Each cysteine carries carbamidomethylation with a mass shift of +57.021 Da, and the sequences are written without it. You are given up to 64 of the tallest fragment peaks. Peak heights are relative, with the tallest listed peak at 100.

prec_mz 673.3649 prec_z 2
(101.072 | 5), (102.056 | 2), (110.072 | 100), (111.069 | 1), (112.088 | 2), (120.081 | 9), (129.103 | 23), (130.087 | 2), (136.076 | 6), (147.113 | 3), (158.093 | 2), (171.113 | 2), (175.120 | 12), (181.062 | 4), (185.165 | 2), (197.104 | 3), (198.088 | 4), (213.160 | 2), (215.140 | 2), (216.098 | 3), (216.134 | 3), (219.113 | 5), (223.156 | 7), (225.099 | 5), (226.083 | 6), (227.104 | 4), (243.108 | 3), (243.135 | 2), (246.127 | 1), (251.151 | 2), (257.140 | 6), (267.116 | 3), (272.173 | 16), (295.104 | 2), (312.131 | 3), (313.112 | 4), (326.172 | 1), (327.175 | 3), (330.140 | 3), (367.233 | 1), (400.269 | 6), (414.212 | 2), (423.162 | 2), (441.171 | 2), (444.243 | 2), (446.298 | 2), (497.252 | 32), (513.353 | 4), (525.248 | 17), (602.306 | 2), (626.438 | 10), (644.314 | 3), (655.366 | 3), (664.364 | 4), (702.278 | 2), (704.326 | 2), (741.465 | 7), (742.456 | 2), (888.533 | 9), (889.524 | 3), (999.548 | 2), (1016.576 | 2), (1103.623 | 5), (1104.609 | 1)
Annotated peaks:
  272.173 y2
  175.120 y1
  626.438 y5
  888.533 y7
  120.081 immonium F
  741.465 y6
  400.269 y3
  226.083 b2-NH3
  1103.623 y9
  101.072 a1
  225.099 b2-H2O
  513.353 y4
  664.364 p-H2O²⁺
  313.112 b3-NH3
  312.131 b3-H2O
  243.108 b2
  330.140 b3
  158.093 y1-NH3
  112.088 immonium R-NH3
  441.171 b4-NH3
Proposed sequence: QNSQFDLLKPR 99%
PTMs: none | Calculated monoisotopic mass: 1344.7150 Da | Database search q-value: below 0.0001 | Protein: Eukaryotic translation initiation factor 3 subunit M (NCU02813, Q7SEK1) | Organism: Neurospora crassa | Order not fixed by the main ion series: Q1-N2

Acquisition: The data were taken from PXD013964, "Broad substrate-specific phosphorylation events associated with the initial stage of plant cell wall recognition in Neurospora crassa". The specimen is from Neurospora crassa. Experimental condition: strain: FGSC 2489; genotype: wild type; medium: Vogel's salts, pre-grown on 2% sucrose; treatment: cellobiose; dose: 0.5%; time: 2 minute. Protease used: trypsin. Tandem mass spectra were obtained on Q Exactive.